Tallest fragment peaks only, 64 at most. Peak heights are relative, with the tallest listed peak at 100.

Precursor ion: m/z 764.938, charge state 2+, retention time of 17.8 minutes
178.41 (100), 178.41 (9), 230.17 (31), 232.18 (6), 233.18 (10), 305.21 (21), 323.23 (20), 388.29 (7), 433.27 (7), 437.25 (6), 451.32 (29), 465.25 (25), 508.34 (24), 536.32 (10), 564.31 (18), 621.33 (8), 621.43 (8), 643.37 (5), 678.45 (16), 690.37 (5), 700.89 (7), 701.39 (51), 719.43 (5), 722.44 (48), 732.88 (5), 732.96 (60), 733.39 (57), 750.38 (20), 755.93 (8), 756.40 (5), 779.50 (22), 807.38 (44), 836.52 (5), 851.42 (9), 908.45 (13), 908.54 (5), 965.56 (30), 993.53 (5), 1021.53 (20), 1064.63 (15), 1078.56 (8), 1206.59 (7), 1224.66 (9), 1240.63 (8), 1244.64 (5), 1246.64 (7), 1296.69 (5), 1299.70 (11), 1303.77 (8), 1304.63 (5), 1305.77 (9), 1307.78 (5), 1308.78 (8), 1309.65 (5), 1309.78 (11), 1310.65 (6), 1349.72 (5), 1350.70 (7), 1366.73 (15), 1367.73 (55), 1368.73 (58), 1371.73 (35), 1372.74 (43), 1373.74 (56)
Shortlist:
1. [TMTpro]-C[Carbamidomethyl]VGETGLGK[TMTpro] | 65%
2. [TMTpro]-C[Carbamidomethyl]VGETGIGK[TMTpro] | 35%
The sequence fits with Ile and with Leu.
Precursor neutral mass: 1527.861 Da
Labelled peaks, taking the likeliest candidate: {"305.21": "cleaved tag", "437.25": "a1", "451.32": "y1", "465.25": "b1", "508.34": "y2", "536.32": "a2", "564.31": "b2", "621.33": "b3", "621.43": "y3", "678.45": "y4", "750.38": "b4", "755.93": "precursor-H2O++", "779.50": "y5", "851.42": "b5", "908.45": "b6", "908.54": "y6", "965.56": "y7", "993.53": "a7", "1021.53": "b7", "1064.63": "y8", "1078.56": "b8"}

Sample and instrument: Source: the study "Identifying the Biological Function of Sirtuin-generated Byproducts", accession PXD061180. Sample organism: Homo sapiens. The proteins underwent trypsin digestion. Mass spectrometer: Orbitrap Fusion Lumos. Fragmentation method: HCD.